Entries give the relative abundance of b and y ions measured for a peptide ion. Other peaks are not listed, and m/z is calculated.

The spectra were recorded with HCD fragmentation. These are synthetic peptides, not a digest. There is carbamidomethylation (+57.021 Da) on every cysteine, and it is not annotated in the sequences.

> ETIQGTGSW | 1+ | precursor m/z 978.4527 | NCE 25
  849.4101  3 y8+
  774.3629  36 b8+
  748.3624  36 y7+
  687.3308  20 b7+
  635.2784  100 y6+
  630.3093  25 b6+
  529.2617  22 b5+
  507.2198  67 y5+
  472.2402  31 b4+
  450.1983  14 y4+
  349.1506  11 y3+
  292.1292  15 y2+
  231.0975  11 b2+
  205.0972  8 y1+

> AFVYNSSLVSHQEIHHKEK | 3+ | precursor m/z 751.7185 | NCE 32
  1272.6444  39 y10+
  1048.5535  13 y8+
  1018.0214  35 y17++
  968.4872  81 y16++
  920.4948  12 y7+
  886.9556  56 y15++
  829.9341  21 y14++
  791.4523  23 y6+
  786.4181  15 y13++
  678.3682  16 y5+
  593.3098  14 y9++
  541.3093  21 y4+
  318.1812  21 b3+
  219.1128  100 b2+
  147.1128  20 y1+

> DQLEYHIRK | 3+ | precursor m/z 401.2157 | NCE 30
  845.4628  18 y6+
  716.4202  63 y5+
  553.3569  58 y4+
  479.7771  86 y7++
  423.2350  75 y6++
  416.2980  49 y3+
  358.7137  100 y5++
  303.2139  25 y2+
  277.1821  53 y4++
  244.0928  41 b2+
  208.6526  2 y3++
  147.1128  5 y1+

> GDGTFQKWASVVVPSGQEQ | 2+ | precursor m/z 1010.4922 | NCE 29
  1744.8654  1 b17+
  1616.8068  1 b16+
  1559.7853  1 b15+
  1472.7533  1 b14+
  1414.7325  1 y13+
  1375.7004  25 b13+
  1286.6376  1 y12+
  1276.6321  11 b12+
  1177.5636  8 b11+
  1100.5582  1 y11+
  1078.4952  3 b10+
  1029.5211  1 y10+
  991.4632  7 b9+
  942.4891  1 y9+
  937.4576  1 b18++
  920.4261  6 b8+
  843.4207  2 y8+
  744.3522  18 y7+
  734.3468  4 b7+
  645.2839  100 y6+
  638.8196  1 b12++
  606.2518  2 b6+
  589.2855  1 b11++
  548.2311  2 y5+
  478.1932  1 b5+
  461.1991  3 y4+
  404.1776  1 y3+
  331.1248  1 b4+
  276.1190  4 y2+
  173.0557  1 b2+
  147.0764  3 y1+

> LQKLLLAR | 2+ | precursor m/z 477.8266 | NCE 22
  841.5618  4 y7+
  713.5032  100 y6+
  709.4971  4 b6+
  596.4130  6 b5+
  585.4083  46 y5+
  483.3289  13 b4+
  472.3242  24 y4+
  421.2845  17 y7++
  370.2449  7 b3+
  359.2401  11 y3+
  357.2552  25 y6++
  246.1561  5 y2+
  242.1499  60 b2+
  175.1190  8 y1+

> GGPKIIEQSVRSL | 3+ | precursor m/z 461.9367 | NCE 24
  1044.6047  1 y9+
  910.4993  1 b9+
  823.4672  5 b8+
  818.4366  3 y7+
  695.4086  42 b7+
  689.3940  31 y6+
  635.3799  7 y11++
  626.8541  10 b12++
  586.8535  1 y10++
  583.3380  5 b11++
  566.3661  65 b6+
  561.3355  100 y5+
  474.3035  38 y4+
  466.2640  1 y8++
  455.7533  4 b9++
  453.2820  43 b5+
  412.2372  17 b8++
  409.7220  2 y7++
  375.2350  23 y3+
  348.2080  20 b7++
  345.2007  9 y6++
  340.1979  7 b4+
  283.6867  3 b6++
  281.1714  8 y5++
  237.6554  2 y4++
  219.1339  5 y2+
  212.1030  1 b3+
  132.1019  3 y1+
  115.0502  7 b2+

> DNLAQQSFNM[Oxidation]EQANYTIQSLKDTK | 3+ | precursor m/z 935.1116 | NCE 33
  1638.8334  2 y14+
  1509.7908  3 y13+
  1381.7322  7 y12+
  1310.6951  7 y11+
  1231.0868  2 y21++
  1196.6521  6 y10+
  1195.5682  1 y20++
  1131.5389  2 y19++
  1067.5096  6 y18++
  1033.5887  10 y9+
  1023.9937  2 y17++
  950.4595  2 y16++
  932.5411  7 y8+
  893.4380  2 y15++
  819.9203  1 y14++
  819.4570  11 y7+
  757.3475  1 b7+
  755.3990  1 y13++
  691.3985  16 y6+
  670.3155  2 b6+
  655.8512  1 y11++
  604.3665  6 y5+
  598.8297  1 y10++
  542.2569  3 b5+
  517.2980  1 y9++
  491.2824  13 y4+
  414.1983  15 b4+
  363.1874  13 y3+
  343.1612  45 b3+
  248.1605  19 y2+
  230.0771  100 b2+
  147.1128  3 y1+

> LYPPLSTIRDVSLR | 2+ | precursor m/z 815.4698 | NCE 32
  1455.8206  2 b13+
  1353.7849  2 y12+
  1256.7321  3 y11+
  1156.6361  17 b10+
  758.9277  9 y13++
  677.3961  100 y12++
  474.3035  22 y4+
  277.1547  3 b2+
  175.1190  18 y1+

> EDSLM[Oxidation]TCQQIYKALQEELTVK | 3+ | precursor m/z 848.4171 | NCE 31
  1321.7362  40 y11+
  1158.6729  33 y10+
  1106.5713  42 y18++
  1050.0292  38 y17++
  1030.5779  73 y9+
  976.5115  100 y16++
  959.5408  46 y8+
  925.9877  52 y15++
  846.4567  65 y7+
  845.9724  17 y14++
  718.3981  34 y6+
  661.3718  21 y11++
  589.3555  16 y5+
  579.8401  28 y10++
  460.3130  25 y4+
  445.1929  12 b4+
  347.2289  50 y3+
  332.1089  59 b3+
  246.1812  37 y2+
  245.0768  34 b2+
  147.1128  72 y1+

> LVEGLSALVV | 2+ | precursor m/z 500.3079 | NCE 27
  783.4611  100 b8+
  670.3770  99 b7+
  217.1547  71 y2+
  213.1598  31 b2+
  118.0863  98 y1+

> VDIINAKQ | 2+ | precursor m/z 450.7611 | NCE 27
  801.4465  85 y7+
  754.4457  1 b7+
  686.4196  88 y6+
  626.3508  4 b6+
  573.3355  100 y5+
  555.3137  3 b5+
  460.2514  84 y4+
  441.2708  4 b4+
  401.2269  1 y7++
  346.2085  18 y3+
  343.7134  13 y6++
  328.1867  37 b3+
  287.1714  1 y5++
  275.1714  25 y2+
  215.1026  68 b2+
  147.0764  20 y1+